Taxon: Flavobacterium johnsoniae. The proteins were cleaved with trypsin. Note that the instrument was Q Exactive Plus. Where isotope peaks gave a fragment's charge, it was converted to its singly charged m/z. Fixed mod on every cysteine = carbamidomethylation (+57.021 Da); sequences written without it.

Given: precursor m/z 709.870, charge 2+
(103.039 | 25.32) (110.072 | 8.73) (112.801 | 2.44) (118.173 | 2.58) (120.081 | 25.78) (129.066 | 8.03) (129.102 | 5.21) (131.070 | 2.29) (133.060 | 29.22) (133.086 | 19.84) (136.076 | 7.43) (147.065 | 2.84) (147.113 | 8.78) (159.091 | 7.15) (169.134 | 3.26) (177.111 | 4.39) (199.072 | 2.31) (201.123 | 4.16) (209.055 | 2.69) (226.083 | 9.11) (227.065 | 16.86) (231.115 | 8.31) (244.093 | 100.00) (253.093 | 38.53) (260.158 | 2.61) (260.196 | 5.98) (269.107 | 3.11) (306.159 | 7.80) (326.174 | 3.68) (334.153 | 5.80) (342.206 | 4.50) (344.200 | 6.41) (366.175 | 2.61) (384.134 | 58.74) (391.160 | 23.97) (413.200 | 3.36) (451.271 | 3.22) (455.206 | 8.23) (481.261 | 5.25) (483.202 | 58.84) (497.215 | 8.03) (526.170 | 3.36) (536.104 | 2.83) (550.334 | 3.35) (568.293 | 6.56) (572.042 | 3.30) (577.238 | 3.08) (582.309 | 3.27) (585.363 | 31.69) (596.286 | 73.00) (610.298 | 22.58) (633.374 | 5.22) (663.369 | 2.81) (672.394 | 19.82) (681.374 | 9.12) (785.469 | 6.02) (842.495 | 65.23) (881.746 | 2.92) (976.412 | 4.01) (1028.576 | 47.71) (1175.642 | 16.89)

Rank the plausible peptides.
DQFWGLSPVELK, 95%

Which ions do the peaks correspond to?
y1 at 147.113 | y2 at 260.196 | y5 at 585.363 | y6 at 672.394 | y7 at 785.469 | y8 at 842.495 | y9 at 1028.576 | y10 at 1175.642 | b2 at 244.093 | b3 at 391.160 | b4 at 577.238 | y1-H2O at 129.102 | b2-H2O at 226.083 | b2-NH3 at 227.065 | LS internal at 201.123 | FW-CO internal at 306.159 | FW internal at 334.153 | SPVE internal at 413.200 | Imm-F at 120.081 | Imm-W at 159.091

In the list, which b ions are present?
b2, b3 and b4.

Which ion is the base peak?
The identity of the m/z 244.093 peak is b2: the first 2 residues (DQ), charge 1+.